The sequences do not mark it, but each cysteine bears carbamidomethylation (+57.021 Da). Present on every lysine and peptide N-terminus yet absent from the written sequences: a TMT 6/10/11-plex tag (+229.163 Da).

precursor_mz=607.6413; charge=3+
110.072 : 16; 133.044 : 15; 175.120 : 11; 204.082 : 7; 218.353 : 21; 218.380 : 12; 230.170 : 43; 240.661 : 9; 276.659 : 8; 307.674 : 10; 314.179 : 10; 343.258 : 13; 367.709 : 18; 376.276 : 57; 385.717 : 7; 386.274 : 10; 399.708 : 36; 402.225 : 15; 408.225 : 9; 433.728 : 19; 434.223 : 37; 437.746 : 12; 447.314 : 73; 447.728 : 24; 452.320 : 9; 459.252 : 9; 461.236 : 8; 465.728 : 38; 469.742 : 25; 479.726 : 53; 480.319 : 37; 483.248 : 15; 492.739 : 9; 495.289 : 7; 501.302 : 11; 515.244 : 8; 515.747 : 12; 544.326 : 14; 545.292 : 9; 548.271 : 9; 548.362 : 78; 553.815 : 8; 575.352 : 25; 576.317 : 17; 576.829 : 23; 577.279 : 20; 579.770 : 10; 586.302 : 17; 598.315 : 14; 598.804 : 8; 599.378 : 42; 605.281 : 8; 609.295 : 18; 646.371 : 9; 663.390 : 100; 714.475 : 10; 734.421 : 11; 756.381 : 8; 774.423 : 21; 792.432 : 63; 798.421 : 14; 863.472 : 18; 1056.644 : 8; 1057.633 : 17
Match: IHM(+15.99)GNCAEN(+0.98)TAK, 99%
Modified residues: oxidation on M3 and deamidation on N9
Monoisotopic mass: 1819.8962 Da
Matched intensity: 53%
Bonds covered: 10 of 11
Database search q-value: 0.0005
Protein match: Acetyl-CoA acetyltransferase, mitochondrial (Acat1, P17764)
Protein positions: 188-199
Species: Rattus norvegicus
Assignments: 663.390 (y4) | 548.362 (y3) | 447.314 (y2) | 792.432 (y5) | 376.276 (y1) | 479.726 (b6++) | 230.170 (intact tag) | 480.319 (b2) | 399.708 (b5++) | 774.423 (y5-H2O) | 863.472 (y6) | 110.072 (Imm-H) | 133.044 (Imm-C(cam)) | 798.421 (b5) | 343.258 (b1) | 734.421 (b5-CH4SO) | 314.179 (b3++) | 579.770 (b8++) | 452.320 (a2) | 646.371 (y4-NH3) | 240.661 (b2++) | 515.244 (b7++)

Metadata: The sample was sourced from Rattus norvegicus. Recorded for this sample: material: adenohypophysis; multiplexed conditions: negative control and GnRH (gonadorelin) treated. The digestion used trypsin. Fragmentation by HCD; spectra measured on Q Exactive HF.